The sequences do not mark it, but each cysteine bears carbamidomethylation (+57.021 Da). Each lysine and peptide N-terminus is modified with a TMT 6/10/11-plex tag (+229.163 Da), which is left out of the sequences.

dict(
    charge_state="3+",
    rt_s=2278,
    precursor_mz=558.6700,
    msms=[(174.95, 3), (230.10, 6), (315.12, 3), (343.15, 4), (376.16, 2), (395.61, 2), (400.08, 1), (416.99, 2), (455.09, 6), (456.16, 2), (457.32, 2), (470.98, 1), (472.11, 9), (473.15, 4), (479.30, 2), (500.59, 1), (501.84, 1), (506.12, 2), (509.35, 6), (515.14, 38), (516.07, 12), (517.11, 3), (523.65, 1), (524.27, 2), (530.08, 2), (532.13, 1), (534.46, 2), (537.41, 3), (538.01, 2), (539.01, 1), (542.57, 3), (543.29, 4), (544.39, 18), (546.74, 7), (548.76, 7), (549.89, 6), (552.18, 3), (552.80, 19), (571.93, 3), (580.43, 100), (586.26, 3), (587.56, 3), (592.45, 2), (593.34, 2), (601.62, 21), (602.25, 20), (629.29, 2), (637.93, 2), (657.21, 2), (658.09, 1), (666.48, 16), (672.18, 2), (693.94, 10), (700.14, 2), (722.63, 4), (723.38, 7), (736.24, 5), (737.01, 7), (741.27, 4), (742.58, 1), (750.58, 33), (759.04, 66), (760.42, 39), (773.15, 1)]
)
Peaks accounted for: 472.11 y4; 509.35 y7^2; 580.43 y9^2; 666.48 y11^2; 343.15 b1; 515.14 b3; 586.26 b4; 601.62 b8^2; 693.94 b10^2; 750.58 b11^2; 552.80 prec-H2O^3; 516.07 b3+i
Putative peptide: LGDAASTKPSIR, probability 99%
Formula: C67[13C]8H130N18[15N]2O22
Monoisotopic mass: 1672.9878 Da
Backbone bonds with an ion: 7 of 11
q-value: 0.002
Source protein: Coiled-coil domain-containing protein 85C (Ccdc85c, E9Q6B2)
Residues: 397-408
Residues whose order the peaks leave open: G2-D3, S6-K8, P9-S10

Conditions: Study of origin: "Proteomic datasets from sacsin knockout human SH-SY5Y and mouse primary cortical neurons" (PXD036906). Organism: Mus musculus. The digest was prepared with trypsin. Precursor fragmentation: CID. Low-resolution MS/MS; allow 0.5 m/z on fragment masses.